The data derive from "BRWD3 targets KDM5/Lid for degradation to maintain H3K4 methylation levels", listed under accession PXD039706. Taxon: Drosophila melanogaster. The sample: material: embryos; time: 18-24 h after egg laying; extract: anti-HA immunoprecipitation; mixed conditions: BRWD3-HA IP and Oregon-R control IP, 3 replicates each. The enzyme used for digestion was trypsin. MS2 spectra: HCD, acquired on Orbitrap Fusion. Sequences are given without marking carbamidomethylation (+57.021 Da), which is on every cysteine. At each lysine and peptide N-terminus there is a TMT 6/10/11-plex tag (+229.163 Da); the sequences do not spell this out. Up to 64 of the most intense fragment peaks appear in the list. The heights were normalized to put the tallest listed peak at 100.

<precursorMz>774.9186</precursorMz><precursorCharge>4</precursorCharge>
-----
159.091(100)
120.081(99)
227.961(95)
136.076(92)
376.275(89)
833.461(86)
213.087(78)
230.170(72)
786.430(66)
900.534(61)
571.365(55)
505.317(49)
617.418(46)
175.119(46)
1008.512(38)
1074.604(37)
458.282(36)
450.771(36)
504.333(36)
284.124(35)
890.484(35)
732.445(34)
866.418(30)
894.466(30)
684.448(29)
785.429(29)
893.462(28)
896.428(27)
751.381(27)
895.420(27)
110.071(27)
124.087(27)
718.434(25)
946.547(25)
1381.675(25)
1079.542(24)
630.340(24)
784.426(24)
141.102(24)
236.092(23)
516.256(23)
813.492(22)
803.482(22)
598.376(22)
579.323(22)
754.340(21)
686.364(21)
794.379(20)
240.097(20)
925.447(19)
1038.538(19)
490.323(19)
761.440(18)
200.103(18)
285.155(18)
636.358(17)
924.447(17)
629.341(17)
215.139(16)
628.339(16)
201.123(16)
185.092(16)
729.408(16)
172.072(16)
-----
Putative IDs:
- IFVEDLQLNGQVNGDPDIPADLQK, fairly high
Molecular formula: C132[13C]8H224N32[15N]2O44
Monoisotopic mass: 3095.6545 Da
Matched intensity: 33%
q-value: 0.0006
From protein: EG:8D8.1 protein (fs(1)N, O76904)
Location: 1228-1251
Neutral mass: 3095.645 Da
Peaks accounted for: [(376.275, "y1"), (504.333, "y2"), (617.418, "y3"), (732.445, "y4"), (803.482, "y5"), (900.534, "y6"), (450.771, "y6 2+"), (490.323, "b2"), (718.434, "b4"), (833.461, "b5"), (946.547, "b6"), (1074.604, "b7"), (284.124, "internal PAD"), (285.155, "internal LNG"), (120.081, "Imm-F"), (230.170, "tag ion")]